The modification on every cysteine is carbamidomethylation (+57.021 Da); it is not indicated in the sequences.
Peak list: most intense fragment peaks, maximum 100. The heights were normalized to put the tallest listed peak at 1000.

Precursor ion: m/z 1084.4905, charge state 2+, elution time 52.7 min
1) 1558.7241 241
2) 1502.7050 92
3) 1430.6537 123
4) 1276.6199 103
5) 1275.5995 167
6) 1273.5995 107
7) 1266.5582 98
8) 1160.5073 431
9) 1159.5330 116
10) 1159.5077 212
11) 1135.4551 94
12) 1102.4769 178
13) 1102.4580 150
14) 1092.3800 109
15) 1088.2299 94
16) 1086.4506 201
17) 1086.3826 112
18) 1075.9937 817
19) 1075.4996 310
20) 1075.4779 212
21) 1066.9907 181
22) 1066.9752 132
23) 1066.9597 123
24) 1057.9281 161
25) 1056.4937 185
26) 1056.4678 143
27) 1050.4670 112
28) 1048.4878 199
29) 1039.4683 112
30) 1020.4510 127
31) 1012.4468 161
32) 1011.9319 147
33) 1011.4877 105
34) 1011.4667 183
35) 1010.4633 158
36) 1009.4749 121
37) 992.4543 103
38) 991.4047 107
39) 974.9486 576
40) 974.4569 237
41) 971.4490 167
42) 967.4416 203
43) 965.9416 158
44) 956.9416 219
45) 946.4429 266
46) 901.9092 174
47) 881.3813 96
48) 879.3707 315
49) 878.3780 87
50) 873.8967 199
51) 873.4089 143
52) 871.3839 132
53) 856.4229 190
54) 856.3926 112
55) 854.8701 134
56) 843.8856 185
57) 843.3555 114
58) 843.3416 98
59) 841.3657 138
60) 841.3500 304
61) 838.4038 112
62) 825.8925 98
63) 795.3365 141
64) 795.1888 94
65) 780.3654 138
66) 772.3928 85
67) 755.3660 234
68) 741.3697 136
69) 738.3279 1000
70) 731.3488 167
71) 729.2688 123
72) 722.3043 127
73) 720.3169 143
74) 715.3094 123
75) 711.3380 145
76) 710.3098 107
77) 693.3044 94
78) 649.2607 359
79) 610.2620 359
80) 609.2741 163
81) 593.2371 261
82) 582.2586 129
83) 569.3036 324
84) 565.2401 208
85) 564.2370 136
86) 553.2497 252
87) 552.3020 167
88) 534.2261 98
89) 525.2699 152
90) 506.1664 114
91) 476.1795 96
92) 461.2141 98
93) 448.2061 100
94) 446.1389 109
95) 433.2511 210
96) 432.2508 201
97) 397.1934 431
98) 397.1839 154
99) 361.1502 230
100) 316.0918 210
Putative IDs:
  GYGFGQGAGTLGMDTGEHLGN[+0.9840]K [0.95]
Chemical formula: C92H138N26O33S
Monoisotopic mass: 2166.9640 Da
Error: +1.1 ppm
Intensity explained: 36%
Cleavages seen: 12 of 21
Peak labels: 738.3279 is b8, 1075.9937 is parent-NH3++, 610.2620 is b6, 649.2607 is b7-H2O, 569.3036 is y5, 879.3707 is b10-NH3, 593.2371 is b6-NH3, 1558.7241 is y16, 974.4569 is y20++, 755.3660 is y7, 1075.4779 is parent-H2O++, 1159.5077 is y11, 432.2508 is y4, 1048.4878 is b12-H2O, 856.4229 is y8, 843.8856 is y17++, 1102.4769 is y10, 971.4490 is y9, 965.9416 is y20-NH3++, 720.3169 is b8-H2O, 795.3365 is b9, 1430.6537 is y14, 1009.4749 is b11, 838.4038 is y8-H2O, 992.4543 is b11-NH3, 878.3780 is b10-H2O

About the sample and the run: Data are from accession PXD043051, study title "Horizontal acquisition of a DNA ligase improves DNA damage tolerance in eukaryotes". This sample is of Adineta vaga origin. Experimental condition: material: whole animal soluble protein extract. The peptides come from proteins digested with trypsin. Instrument = timsTOF Pro.